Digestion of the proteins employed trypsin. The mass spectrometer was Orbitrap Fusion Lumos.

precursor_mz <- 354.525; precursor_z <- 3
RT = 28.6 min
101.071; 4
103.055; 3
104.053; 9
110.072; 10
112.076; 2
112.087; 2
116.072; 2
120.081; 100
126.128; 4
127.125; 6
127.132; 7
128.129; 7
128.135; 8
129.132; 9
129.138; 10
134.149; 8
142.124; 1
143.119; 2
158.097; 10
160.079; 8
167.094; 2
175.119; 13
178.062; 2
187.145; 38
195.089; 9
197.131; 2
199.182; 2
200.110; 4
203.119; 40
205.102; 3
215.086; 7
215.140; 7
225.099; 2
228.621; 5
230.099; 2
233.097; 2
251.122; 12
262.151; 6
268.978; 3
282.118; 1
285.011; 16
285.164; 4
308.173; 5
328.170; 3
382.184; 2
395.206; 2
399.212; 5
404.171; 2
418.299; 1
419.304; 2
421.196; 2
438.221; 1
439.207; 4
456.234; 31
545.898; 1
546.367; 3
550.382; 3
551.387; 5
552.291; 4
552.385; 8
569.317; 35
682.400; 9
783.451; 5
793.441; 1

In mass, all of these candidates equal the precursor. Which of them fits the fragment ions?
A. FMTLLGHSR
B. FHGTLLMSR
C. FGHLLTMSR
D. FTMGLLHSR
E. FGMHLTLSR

Candidate A, FMTLLGHSR.

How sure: 99%
Peak labels: 120.081 is F immonium | 187.145 is int(TL-CO) | 569.317 is y5 | 456.234 is y4 | 175.119 is y1 | 251.122 is a2 | 110.072 is H immonium | 104.053 is M immonium | 195.089 is int(GH) | 682.400 is y6 | 215.140 is int(TL) | 215.086 is int(MT-H2O) | 262.151 is y2 | 783.451 is y7 | 308.173 is int(LGH) | 399.212 is y3 | 228.621 is y4++ | 285.164 is y5++ | 439.207 is y4-NH3 | 200.110 is y3++ | 552.291 is y5-NH3 | 205.102 is int(MT-CO) | 233.097 is int(MT) | 225.099 is int(HS) | 167.094 is int(GH-CO) | 112.087 is R-NH3 immonium | 395.206 is int(LGHS) | 382.184 is y3-NH3 | 197.131 is int(TL-H2O) | 438.221 is y4-H2O